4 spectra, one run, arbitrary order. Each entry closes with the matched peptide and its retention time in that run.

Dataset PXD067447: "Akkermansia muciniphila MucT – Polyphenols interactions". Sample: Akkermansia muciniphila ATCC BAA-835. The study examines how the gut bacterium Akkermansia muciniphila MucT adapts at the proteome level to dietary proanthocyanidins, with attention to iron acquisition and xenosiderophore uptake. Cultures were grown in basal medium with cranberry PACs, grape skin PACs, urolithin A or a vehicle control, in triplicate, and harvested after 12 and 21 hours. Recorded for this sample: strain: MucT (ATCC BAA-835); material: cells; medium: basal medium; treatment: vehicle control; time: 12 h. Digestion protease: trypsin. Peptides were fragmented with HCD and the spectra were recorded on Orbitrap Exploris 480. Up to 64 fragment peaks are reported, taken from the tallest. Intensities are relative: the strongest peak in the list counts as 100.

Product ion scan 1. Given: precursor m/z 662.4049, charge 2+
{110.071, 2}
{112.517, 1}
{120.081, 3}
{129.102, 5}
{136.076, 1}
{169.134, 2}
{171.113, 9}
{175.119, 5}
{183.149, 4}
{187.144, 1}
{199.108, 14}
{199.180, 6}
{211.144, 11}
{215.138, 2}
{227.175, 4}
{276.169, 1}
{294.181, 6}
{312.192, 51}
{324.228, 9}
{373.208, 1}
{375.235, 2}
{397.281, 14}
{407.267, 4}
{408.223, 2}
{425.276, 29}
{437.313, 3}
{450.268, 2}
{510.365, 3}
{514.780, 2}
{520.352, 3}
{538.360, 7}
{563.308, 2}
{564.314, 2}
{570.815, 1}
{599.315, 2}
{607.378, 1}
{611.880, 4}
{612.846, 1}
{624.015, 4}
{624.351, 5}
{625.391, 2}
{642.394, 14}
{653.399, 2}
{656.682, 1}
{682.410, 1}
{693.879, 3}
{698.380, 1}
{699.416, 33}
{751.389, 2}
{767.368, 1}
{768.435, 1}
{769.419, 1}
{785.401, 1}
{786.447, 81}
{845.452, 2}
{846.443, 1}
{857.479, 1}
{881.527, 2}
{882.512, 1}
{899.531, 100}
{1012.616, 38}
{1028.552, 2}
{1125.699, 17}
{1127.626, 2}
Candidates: {"TPLIISGPAVVTR": 0.99}
Ions assigned:
mz,ion
899.53,y9
786.45,y8
312.19,b3
1012.62,y10
699.42,y7
425.28,b4
1125.70,y11
642.39,y6
397.28,a4
199.11,b2
211.14,PL internal
324.23,PLI internal
171.11,a2
538.36,b5
294.18,b3-18
199.18,LI-28 internal
175.12,y1
183.15,PL-28 internal
227.18,LI internal
407.27,b4-18
611.88,y12^2
510.37,a5
520.35,b5-18
437.31,PLII internal
375.24,y3
625.39,b6
450.27,y9^2
653.40,prec-18^2
881.53,y9-18
276.17,y2
769.42,y8-17
682.41,b7
607.38,b6-18
768.44,y8-18
882.51,y9-17
Eluted at 29.3 min

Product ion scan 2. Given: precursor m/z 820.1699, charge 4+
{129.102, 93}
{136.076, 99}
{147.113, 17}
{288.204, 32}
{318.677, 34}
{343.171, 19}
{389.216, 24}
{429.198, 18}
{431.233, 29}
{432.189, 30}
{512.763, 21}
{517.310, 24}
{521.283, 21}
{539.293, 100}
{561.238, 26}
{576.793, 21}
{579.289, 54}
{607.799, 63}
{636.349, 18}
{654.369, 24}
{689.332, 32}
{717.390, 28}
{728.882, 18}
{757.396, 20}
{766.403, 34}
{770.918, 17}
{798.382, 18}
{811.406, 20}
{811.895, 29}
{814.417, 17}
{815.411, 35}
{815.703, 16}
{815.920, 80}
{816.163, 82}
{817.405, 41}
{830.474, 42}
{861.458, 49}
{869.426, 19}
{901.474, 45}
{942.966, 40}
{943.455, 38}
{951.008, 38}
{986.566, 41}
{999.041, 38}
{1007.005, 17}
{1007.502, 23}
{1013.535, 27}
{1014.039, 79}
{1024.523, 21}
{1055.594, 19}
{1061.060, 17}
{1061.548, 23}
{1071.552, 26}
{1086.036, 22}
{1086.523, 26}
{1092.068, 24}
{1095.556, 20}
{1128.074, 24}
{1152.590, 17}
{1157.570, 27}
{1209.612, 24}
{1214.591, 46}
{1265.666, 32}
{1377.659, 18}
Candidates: {"EGRPVPPQYAGLKFFNVYGPNEYHKGGQK": 0.99}
Ions assigned:
mz,ion
539.29,b5
136.08,imm(Y)
129.10,y1-18
815.92,prec-17^4
607.80,y11^2
579.29,y10^2
861.46,b8
1214.59,y11
901.47,b16^2
942.97,y16^2
951.01,b17^2
318.68,b6^2
689.33,y12^2
1265.67,b12
432.19,YGPN internal
431.23,b8^2
1157.57,y10
517.31,y5
654.37,y6
389.22,y4
1092.07,y19^2
1007.50,b9-17
521.28,b5-18
576.79,b11^2
512.76,b9^2
1024.52,b9
1095.56,b10
343.17,b3
869.43,y15^2
1377.66,y12
636.35,b6
770.92,b14^2
1007.01,y17^2
1152.59,b11
1061.06,b19^2
147.11,y1
Eluted at 28.4 min

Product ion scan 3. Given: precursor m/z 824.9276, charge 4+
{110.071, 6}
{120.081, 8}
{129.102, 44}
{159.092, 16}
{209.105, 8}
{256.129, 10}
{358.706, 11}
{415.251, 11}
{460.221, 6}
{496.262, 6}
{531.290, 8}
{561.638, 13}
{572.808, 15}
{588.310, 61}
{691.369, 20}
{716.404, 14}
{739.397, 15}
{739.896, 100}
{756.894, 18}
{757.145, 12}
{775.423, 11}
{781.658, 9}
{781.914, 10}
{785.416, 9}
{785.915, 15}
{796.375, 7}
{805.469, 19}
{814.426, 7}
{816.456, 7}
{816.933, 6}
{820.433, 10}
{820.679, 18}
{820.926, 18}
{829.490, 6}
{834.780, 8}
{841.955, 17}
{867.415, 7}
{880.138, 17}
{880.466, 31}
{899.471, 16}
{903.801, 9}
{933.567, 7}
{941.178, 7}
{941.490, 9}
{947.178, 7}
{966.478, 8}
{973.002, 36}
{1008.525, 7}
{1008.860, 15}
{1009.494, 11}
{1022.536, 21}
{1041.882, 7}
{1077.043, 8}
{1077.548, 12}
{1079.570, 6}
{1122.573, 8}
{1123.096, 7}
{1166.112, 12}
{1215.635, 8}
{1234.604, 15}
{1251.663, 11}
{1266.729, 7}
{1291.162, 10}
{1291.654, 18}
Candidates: {"SSVWQAHAVSSLVFDIPRGDWELKGTGTPR": 0.99}
Ions assigned:
mz,ion
588.31,y6
973.00,y17^2
880.47,y24^3+i
1022.54,y18^2
820.93,prec-17^4+i
1291.65,b23^2+i
820.68,prec-17^4
880.14,y24^3
841.96,y15^2
159.09,imm(W)
899.47,y16^2
572.81,y10^2
1234.60,b22^2
785.92,y14^2+i
1008.86,y27^3+i
716.40,y7
561.64,y15^3
1077.55,b20^2+i
1166.11,y21^2
415.25,y8^2
358.71,y7^2
256.13,b3-18
1291.16,b23^2
820.43,prec-18^4
785.42,y14^2
903.80,b24^3
1077.04,b20^2
966.48,b9
531.29,y5
1215.64,y22^2
120.08,imm(F)
209.11,AH internal
1008.53,y27^3
796.38,b7
867.42,b8
110.07,imm(H)
829.49,y8
460.22,b4
Eluted at 38.5 min

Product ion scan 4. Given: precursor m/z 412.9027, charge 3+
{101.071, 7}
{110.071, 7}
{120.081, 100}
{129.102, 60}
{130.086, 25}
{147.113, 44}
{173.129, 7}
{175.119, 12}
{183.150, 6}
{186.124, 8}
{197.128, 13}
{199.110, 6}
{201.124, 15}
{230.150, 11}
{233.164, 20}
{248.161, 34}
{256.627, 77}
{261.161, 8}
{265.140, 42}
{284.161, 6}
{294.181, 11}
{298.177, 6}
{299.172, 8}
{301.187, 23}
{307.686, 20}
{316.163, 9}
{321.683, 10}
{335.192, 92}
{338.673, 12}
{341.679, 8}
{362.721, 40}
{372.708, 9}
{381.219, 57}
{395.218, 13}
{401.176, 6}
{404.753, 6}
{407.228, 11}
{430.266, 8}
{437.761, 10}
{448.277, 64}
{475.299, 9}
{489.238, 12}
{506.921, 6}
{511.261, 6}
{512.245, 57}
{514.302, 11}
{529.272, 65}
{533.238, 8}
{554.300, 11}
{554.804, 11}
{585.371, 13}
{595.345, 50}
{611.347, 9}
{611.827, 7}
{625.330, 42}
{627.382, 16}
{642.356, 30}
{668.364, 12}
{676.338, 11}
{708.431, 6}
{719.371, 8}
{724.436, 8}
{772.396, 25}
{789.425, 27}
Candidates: {"KREDIFISTK": 0.99}
Ions assigned:
mz,ion
120.08,imm(F)
335.19,y3
256.63,b4-17^2
529.27,b4
448.28,y4
129.10,y1-18
512.25,b4-17
595.35,y5
147.11,y1
625.33,b5-17
265.14,b4^2
248.16,y2
642.36,b5
789.43,b6
130.09,y1-17
772.40,b6-17
233.16,IF-28 internal
201.12,IS internal
395.22,b6^2
230.15,y2-18
554.80,y9^2
407.23,prec-17^3
321.68,b5^2
261.16,IF internal
430.27,y4-18
173.13,IS-28 internal
708.43,y6
511.26,b4-18
401.18,RED internal
298.18,y5^2
Eluted at 13.8 min